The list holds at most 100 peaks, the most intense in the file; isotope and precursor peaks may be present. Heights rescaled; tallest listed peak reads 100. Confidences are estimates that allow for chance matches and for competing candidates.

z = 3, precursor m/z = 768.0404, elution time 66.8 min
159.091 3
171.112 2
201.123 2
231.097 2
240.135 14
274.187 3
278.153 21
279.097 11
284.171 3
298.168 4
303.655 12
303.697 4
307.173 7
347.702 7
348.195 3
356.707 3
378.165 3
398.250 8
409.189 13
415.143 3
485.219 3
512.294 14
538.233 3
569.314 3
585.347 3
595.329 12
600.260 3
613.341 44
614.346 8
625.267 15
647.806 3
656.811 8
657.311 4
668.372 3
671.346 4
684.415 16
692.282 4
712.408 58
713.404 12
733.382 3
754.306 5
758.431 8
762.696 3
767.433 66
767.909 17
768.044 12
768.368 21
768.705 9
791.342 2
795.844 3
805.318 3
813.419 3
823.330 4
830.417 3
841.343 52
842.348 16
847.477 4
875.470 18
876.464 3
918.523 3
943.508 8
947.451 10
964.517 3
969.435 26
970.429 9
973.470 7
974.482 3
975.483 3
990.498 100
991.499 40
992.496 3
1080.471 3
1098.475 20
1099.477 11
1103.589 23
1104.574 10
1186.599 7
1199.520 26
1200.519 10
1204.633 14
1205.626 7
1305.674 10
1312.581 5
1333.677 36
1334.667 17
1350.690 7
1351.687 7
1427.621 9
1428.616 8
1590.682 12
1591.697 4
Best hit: RAGINTVYDLTEKSESEMMK
Assignment confidence: very strong
Molecular formula: C96H160N26O35S2
Calculated mass: 2301.0981 Da
Mass error: +0.6 ppm
Explained intensity: 73%
Taxon: Streptococcus mutans
Assignments: 990.498 (b9) | 712.408 (b7) | 841.343 (y7) | 613.341 (b6) | 991.499 (b9 iso1) | 1333.677 (b12) | 969.435 (y8) | 1199.520 (y10) | 1103.589 (b10) | 278.153 (y2) | 1098.475 (y9) | 875.470 (b8) | 684.415 (a7) | 842.348 (y7 iso1) | 625.267 (y5) | 1204.633 (b11) | 512.294 (b5) | 409.189 (y3) | 595.329 (b6-H2O) | 1590.682 (y13) | 1099.477 (y9 iso1) | 279.097 (internal YD) | 1200.519 (y10 iso1) | 1305.674 (a12) | 947.451 (b17^2+) | 1427.621 (y12) | 398.250 (b4) | 614.346 (b6 iso1) | 656.811 (y11^2+) | 1428.616 (y12 iso1) | 347.702 (b7-H2O^2+) | 973.470 (b9-NH3) | 1205.626 (b11 iso1) | 307.173 (b6^2+) | 1186.599 (b11-H2O) | 754.306 (y6) | 1312.581 (y11) | 823.330 (y7-H2O) | 847.477 (a8) | 657.311 (y11^2+ iso1) | 1591.697 (y13 iso1) | 298.168 (b6-H2O^2+) | 585.347 (a6) | 830.417 (b15-H2O^2+) | 992.496 (b9 iso2) | 600.260 (y10^2+) | 356.707 (b7^2+) | 485.219 (y8^2+) | 1080.471 (y9-H2O) | 795.844 (y13^2+) | 538.233 (y4) | 378.165 (internal VYD) | 348.195 (b7-NH3^2+) | 647.806 (y11-H2O^2+) | 171.112 (internal GI) | 231.097 (internal TE) | 201.123 (internal TV)

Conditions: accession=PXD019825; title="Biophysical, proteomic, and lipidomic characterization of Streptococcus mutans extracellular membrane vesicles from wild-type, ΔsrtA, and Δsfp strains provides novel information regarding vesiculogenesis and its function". Sample origin: Streptococcus mutans serotype C. Bligh and Dyer protein extraction, trypsin/Lys-C digestion, nanoLC on C18 with a 260 min gradient, Q Exactive HF Orbitrap, label-free, data-dependent acquisition. Sample conditions: material: cytoplasmic membrane; medium: Terleckyj defined medium; genotype: wild type. Enzymatic digestion was performed using trypsin. Measured on Q Exactive HF.